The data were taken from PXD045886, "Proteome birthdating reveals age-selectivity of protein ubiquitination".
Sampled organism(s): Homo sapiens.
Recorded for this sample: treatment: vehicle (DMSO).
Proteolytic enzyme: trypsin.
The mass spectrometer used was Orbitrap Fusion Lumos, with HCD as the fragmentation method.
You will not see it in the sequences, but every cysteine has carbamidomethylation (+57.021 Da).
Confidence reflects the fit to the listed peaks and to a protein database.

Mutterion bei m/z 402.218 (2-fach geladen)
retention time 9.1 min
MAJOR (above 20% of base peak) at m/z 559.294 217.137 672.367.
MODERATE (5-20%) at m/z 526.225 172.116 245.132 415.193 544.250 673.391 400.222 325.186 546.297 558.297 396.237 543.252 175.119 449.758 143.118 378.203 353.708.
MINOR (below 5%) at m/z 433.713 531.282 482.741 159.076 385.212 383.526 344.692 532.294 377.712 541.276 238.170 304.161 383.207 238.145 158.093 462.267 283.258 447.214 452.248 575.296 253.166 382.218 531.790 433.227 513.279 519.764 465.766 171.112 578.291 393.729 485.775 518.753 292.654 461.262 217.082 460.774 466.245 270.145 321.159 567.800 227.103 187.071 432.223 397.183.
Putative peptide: MIYASSK(+4) - 75%
Neutral mass: 802.421 Da
Peak identities:
m/z 559.29: y5
m/z 217.14: a2
m/z 245.13: b2
m/z 396.24: y4
m/z 238.17: y2